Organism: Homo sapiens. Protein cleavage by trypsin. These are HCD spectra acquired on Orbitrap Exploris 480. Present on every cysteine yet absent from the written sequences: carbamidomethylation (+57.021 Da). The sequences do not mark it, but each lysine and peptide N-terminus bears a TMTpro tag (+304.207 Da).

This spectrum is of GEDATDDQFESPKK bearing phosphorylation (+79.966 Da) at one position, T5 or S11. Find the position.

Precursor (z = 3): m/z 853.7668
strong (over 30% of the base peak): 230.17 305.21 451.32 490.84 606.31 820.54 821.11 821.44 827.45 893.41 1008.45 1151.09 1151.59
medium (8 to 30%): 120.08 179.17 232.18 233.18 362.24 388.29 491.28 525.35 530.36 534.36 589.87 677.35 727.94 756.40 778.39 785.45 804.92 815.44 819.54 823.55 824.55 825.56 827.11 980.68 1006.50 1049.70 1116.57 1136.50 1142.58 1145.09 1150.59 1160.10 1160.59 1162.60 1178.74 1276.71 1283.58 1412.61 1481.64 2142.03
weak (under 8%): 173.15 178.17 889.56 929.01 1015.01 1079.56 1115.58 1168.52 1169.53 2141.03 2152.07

What is seen for b6 at 893.41, b7 at 1008.45 and b8 at 1136.50 fits S11 and does not fit T5. Site: S11. Peptide: GEDATDDQFES(ph)PKK.

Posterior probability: 99%
Explained peaks:
120.08  imm(F)
305.21  whole tag
362.24  b1
451.32  y1
490.84  y3++
491.28  b2
525.35  y4-H3PO4++
530.36  internal-PK
589.87  y5-H3PO4++
606.31  b3
677.35  b4
778.39  b5
821.11  p-H3PO4+++
821.44  p-H3PO4+++ iso1
893.41  b6
980.68  y3
1008.45  b7
1049.70  y4-H3PO4
1136.50  b8
1178.74  y5-H3PO4
1276.71  y5
1283.58  b9
1412.61  b10
1481.64  b11-H3PO4